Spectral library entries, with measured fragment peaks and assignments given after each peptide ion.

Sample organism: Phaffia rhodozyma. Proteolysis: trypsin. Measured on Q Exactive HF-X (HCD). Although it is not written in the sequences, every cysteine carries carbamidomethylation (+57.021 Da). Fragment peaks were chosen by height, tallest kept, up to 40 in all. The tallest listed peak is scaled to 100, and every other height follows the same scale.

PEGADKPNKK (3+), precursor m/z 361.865
110.072 19
115.087 8
120.081 19
129.018 34
129.102 100 y1-H2O
130.086 24 y1-NH3
147.113 39 y1
158.092 8
175.119 28
185.081 52
188.098 15
199.108 44 a2
212.103 16
215.102 19
226.118 27
227.103 26 b2
243.655 12 y4^2
244.129 9
266.617 11
277.118 13
284.124 10 b3
303.177 13
307.703 11 y5^2
323.170 8
340.198 22 KPN internal
355.860 7 precursor-H2O^3
385.172 17
389.250 8 y3
404.225 24
429.245 30 y8^2
468.292 8 y4-H2O
470.188 15 b5
470.252 9
470.755 10
484.762 25 y9-H2O^2
486.303 51 y4
493.767 16 y9^2
505.772 8
506.272 9
551.293 10
Probability: 0.99